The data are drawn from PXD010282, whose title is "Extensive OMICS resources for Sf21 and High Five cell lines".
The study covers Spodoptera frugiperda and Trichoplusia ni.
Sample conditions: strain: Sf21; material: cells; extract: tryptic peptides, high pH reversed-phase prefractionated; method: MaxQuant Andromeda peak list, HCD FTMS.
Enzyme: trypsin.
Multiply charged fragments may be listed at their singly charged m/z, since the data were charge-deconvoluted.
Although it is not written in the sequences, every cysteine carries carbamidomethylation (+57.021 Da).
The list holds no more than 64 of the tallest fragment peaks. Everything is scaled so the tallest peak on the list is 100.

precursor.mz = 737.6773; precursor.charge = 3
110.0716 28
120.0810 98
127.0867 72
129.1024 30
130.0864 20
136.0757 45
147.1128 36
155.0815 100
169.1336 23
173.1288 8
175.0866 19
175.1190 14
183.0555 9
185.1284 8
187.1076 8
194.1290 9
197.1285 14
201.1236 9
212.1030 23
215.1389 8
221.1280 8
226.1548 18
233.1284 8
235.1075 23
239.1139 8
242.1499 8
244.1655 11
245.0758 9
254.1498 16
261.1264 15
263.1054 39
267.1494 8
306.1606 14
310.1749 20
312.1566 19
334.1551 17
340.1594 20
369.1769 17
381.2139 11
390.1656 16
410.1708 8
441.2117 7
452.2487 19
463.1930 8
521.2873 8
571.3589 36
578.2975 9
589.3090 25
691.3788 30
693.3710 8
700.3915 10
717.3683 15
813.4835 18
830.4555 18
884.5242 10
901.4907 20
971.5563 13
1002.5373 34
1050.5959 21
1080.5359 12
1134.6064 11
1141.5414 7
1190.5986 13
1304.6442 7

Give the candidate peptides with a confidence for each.
GPVDFFDENGMTALQHAAYK, almost certain

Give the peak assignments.
147.1128 is y1 +K | 310.1749 is y2 +Y | 381.2139 is y3 +A | 452.2487 is y4 +A | 589.3090 is y5 +H | 717.3683 is y6 +Q | 830.4555 is y7 +L | 901.4907 is y8 +A | 1002.5373 is y9 +T | 1190.5986 is y11 +GM | 1304.6442 is y12 +N | 155.0815 is b2 +GP | 254.1498 is b3 +V | 369.1769 is b4 +D | 129.1024 is y1-H2O | 130.0864 is y1-NH3 | 127.0867 is a2 | 226.1548 is a3 | 169.1336 is int(PV-CO) | 185.1284 is int(AL) | 197.1285 is int(PV) | 235.1075 is int(AY) | 242.1499 is int(LQ) | 245.0758 is int(DE) | 312.1566 is int(PVD) | 410.1708 is int(DFF) | 110.0716 is H immonium | 120.0810 is F immonium | 136.0757 is Y immonium

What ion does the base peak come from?
The peak at m/z 155.0815 comes from b2, that is, the first 2 residues (GP), charge 1+.

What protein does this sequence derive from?
Ankyrin repeat and MYND domain-containing protein 2 (LOC126912202, A0A9R0F1I1, Spodoptera frugiperda), residues 36 to 55.